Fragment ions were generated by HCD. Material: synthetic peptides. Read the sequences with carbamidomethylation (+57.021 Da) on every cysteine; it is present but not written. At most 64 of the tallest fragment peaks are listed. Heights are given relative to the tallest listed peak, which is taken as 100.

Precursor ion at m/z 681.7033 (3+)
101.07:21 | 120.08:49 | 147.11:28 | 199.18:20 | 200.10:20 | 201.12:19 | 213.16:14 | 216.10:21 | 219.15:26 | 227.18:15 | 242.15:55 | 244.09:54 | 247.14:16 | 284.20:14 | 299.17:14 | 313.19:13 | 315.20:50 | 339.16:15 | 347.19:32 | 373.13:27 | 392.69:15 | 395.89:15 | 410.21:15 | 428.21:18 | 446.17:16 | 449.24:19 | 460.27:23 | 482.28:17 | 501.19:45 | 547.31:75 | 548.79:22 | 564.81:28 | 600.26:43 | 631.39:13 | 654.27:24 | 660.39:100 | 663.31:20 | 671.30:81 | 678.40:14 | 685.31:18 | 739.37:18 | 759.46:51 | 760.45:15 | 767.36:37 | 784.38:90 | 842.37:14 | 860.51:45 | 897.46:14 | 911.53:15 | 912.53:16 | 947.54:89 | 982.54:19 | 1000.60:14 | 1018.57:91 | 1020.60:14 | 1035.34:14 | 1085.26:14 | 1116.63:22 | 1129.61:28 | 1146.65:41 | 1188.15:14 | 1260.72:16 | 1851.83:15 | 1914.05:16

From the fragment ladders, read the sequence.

Charge 3+ and m/z 681.7033 put the neutral mass of the precursor at 2042.088 Da.

Here is the y series, read from the C-terminus and starting from water plus a proton (19.018):
y1 147.11: +128.09 = K
y3 347.19: +200.08 = a gap that may be A + E (this step gives no order)
y4 460.27: +113.08 = L/I
y5 547.31: +87.04 = S
y6 660.39: +113.08 = L/I
y7 759.46: +99.07 = V
y8 860.51: +101.05 = T
y9 947.54: +87.03 = S
y10 1018.57: +71.03 = A
y11 1146.65: +128.08 = Q
From the last y ion to the intact peptide (MH+): 896.45 = a stretch that the mass alone does not identify

Here is the b series, read from the N-terminus and starting from a proton (1.007):
b2 244.09: +243.08 = a gap that may be D + Q, or E + N, or G + W (this step gives no order)
b3 373.13: +129.04 = E
b4 501.19: +128.06 = Q
b5 600.26: +99.07 = V
b6 671.30: +71.04 = A
b7 784.38: +113.08 = L/I
b8 897.46: +113.08 = L/I

These steps get as far as [243.08 Da]EQVALLQASTVLSL[200.08 Da]K, leaving the gaps open. Each L may be isoleucine.

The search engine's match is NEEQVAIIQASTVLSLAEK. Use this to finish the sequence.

The gap of 243.08 is NE, calculated 243.086.
The gap of 200.08 is AE, calculated 200.080.
Its calculated mass is 2042.090 Da, and the precursor gives 2042.088.

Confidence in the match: 0.99
Fragment assignments: [(147.11, "y1 +K"), (347.19, "y3 +AE"), (460.27, "y4 +L"), (547.31, "y5 +S"), (660.39, "y6 +L"), (759.46, "y7 +V"), (860.51, "y8 +T"), (947.54, "y9 +S"), (1018.57, "y10 +A"), (1146.65, "y11 +Q"), (244.09, "b2 +NE"), (373.13, "b3 +E"), (501.19, "b4 +Q"), (600.26, "b5 +V"), (671.30, "b6 +A"), (784.38, "b7 +I"), (897.46, "b8 +I"), (1129.61, "y11-NH3"), (564.81, "y11-H2O++"), (678.40, "y13-NH3++"), (654.27, "b6-NH3"), (767.36, "b7-NH3"), (216.10, "a2"), (199.18, "int. II-CO"), (200.10, "int. QA"), (201.12, "int. TV"), (227.18, "int. II"), (242.15, "int. IQ"), (284.20, "int. VAI"), (299.17, "int. QVA"), (313.19, "int. IQA"), (428.21, "int. EQVA"), (101.07, "imm Q")]